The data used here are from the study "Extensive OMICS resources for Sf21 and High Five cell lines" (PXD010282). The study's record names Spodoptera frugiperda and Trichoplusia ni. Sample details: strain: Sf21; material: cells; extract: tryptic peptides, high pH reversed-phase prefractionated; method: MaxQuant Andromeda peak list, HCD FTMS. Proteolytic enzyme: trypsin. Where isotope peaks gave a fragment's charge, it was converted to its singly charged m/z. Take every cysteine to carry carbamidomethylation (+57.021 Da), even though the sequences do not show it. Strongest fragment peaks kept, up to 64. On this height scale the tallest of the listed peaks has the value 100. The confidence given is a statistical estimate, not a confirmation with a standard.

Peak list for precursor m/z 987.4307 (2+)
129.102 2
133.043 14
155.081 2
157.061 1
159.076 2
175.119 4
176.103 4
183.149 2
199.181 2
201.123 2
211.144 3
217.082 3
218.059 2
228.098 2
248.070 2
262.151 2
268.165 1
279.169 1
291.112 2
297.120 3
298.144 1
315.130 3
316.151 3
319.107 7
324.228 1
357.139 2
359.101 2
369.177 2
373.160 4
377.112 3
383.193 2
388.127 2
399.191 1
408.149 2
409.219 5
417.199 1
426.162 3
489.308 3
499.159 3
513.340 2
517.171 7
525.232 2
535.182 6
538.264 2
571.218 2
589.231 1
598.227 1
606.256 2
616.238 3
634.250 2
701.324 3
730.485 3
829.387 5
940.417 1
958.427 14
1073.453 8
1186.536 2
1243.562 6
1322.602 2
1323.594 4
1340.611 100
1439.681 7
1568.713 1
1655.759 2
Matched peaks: 175.12 y1+, 262.15 y2+, 409.22 y3+, 538.26 y4+, 701.32 y5+, 829.39 y6+, 958.43 y7+, 1073.45 y8+, 1186.54 y9+, 1243.56 y10+, 1340.61 y11+, 1439.68 y12+, 1568.71 y13+, 1655.76 y14+, 159.08 b2+, 319.11 b3+, 535.18 b5+, 634.25 b6+, 940.42 y7-H2O+, 1322.60 y11-H2O+, 1323.59 y11-NH3+, 388.13 b4-H2O+, 517.17 b5-H2O+, 616.24 b6-H2O+, 291.11 a3+, 606.26 a6+, 155.08 internal PG, 217.08 internal SE, 218.06 internal GC, 248.07 internal CS, 268.17 internal PGI, 316.15 internal SEV, 359.10 internal CSE-H2O, 377.11 internal CSE, 383.19 internal EVPG, 133.04 C(cam) immonium
Best match: TGCSEVPGIDEQYEFSR
Confidence in the match: secure, 99%
Modified residues: only the fixed ones; Chemical formula: C83H124N22O32S; Monoisotopic mass: 1972.8473 Da; Mass error: -0.2 ppm; Cleavages seen: 15 of 16; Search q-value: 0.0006; Order not shown by the fragments: T1-G2